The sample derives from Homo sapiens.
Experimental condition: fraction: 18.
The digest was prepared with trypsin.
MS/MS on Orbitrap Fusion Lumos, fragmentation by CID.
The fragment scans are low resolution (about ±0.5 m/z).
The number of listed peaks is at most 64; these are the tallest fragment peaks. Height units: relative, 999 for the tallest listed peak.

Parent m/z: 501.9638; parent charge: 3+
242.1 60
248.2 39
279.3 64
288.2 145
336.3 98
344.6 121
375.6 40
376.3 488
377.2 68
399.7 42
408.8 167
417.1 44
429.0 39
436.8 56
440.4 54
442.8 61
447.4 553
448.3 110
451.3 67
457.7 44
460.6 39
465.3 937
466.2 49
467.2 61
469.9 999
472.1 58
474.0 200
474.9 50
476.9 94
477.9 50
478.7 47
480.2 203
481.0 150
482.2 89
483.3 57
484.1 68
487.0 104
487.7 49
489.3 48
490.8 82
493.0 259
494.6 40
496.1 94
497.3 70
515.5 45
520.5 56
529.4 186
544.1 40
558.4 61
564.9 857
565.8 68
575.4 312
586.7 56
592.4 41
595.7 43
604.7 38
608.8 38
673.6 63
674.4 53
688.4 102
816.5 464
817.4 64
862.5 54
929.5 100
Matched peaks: 376.3 [y1], 447.4 [y2], 575.4 [y3], 288.2 [y3^2], 688.4 [b4], 929.5 [b6], 465.3 [b6^2], 529.4 [b7^2], 564.9 [b8^2], 558.4 [y3-NH3], 344.6 [b4^2 or y4^2], 408.8 [b5^2 or y5^2], 816.5 [b5 or y5], 496.1 [parent-H2O^3], 377.2 [y1 M+1], 448.3 [y2 M+1]
Assignment: [+229.1629]-EVTEQLQAK[+229.1629]
Conf.: 45%
Other contenders: [+229.1629]-ETVEQLQAK[+229.1629] (confidence 25%)
The evidence is split between these peptides.